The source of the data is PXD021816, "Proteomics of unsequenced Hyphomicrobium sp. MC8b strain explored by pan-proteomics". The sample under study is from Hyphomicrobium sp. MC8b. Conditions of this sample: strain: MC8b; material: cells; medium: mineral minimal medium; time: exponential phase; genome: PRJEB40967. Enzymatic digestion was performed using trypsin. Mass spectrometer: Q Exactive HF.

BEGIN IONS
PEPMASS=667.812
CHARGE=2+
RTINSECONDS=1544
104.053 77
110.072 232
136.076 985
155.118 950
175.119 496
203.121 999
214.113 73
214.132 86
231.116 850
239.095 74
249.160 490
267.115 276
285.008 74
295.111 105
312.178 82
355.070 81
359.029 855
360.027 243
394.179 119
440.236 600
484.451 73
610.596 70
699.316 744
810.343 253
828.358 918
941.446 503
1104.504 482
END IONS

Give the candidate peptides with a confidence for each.
  VMYLEGSDQHR | 99%

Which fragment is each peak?
175.119 y1; 312.178 y2; 440.236 y3; 699.316 y6; 828.358 y7; 941.446 y8; 1104.504 y9; 231.116 b2; 394.179 b3; 810.343 y7-H2O; 203.121 a2; 267.115 internal-MY-CO; 295.111 internal-MY; 104.053 imm(M); 110.072 imm(H); 136.076 imm(Y)